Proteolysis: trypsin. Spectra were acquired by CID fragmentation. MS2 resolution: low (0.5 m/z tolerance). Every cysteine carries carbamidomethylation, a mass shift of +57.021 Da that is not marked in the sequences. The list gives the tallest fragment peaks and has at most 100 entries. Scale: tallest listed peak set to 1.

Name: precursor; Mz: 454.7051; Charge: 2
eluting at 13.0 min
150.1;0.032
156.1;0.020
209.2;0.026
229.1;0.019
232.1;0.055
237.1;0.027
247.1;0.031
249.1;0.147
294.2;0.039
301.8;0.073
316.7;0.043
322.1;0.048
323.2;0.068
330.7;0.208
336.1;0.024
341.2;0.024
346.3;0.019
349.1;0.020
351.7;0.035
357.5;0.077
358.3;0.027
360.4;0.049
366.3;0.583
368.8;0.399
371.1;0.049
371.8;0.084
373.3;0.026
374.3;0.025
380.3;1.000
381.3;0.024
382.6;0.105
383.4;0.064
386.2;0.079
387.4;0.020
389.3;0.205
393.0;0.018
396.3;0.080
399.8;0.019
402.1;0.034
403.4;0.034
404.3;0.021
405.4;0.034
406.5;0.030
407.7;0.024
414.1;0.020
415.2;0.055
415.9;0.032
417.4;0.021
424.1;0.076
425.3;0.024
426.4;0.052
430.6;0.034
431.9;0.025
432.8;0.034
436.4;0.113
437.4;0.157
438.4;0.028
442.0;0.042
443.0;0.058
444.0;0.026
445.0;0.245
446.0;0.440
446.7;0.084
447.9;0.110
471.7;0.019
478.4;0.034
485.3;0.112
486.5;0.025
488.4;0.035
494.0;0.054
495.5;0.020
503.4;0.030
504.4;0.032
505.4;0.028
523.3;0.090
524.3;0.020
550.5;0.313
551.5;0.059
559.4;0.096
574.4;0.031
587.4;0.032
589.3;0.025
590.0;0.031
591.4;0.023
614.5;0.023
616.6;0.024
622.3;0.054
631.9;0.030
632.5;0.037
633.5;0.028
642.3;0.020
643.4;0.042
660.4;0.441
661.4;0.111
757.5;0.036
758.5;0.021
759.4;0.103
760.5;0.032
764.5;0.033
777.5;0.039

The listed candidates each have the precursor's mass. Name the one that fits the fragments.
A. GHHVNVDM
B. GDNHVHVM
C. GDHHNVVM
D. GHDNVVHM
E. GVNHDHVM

B (GDNHVHVM). Per candidate, the matched b and y ions number 6 for A, 13 for B, 9 for C, 10 for D and 10 for E.

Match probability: 99%
Matched peaks: 150.1 (y1); 249.1 (y2); 386.2 (y3); 485.3 (y4); 368.8 (y6++); 424.1 (b4); 523.3 (b5); 660.4 (b6); 330.7 (b6++); 759.4 (b7); 380.3 (b7++); 642.3 (b6-H2O); 446.0 (prec-H2O++); 446.7 (prec-NH3++); 425.3 (b4 isotope); 486.5 (y4 isotope); 524.3 (b5 isotope); 661.4 (b6 isotope); 760.5 (b7 isotope)